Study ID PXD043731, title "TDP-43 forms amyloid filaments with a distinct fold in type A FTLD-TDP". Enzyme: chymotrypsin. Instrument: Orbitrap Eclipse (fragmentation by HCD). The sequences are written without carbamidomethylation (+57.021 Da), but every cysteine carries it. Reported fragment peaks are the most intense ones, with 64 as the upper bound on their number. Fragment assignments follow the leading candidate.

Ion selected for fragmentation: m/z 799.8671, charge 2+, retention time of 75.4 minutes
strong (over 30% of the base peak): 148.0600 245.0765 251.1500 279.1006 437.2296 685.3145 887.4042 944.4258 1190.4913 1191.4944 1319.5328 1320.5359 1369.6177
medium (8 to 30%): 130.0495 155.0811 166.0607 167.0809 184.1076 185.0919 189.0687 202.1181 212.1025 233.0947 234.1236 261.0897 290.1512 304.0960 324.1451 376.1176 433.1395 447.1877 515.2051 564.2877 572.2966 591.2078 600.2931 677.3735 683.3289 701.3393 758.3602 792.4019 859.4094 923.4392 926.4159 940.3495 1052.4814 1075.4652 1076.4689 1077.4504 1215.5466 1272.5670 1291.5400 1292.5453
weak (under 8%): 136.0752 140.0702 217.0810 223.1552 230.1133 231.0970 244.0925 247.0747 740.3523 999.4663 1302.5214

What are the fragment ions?
imm(Y) (136.0752); a2 (202.1181); b2-H2O (212.1025); b2 (230.1133); y5 (564.2877); y6 (677.3735); y12++ (685.3145); y7 (792.4019); y8 (923.4392); y9 (1052.4814); y10 (1215.5466); y11 (1272.5670); y12 (1369.6177)

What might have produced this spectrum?
QTPGYEMDLNAGRF (confidence 0.99)

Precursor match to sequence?
Theoretical m/z 799.8670; mass error +0.1 ppm.

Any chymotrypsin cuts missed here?
Cleavage was missed after Y5 and L9, for a total of 2.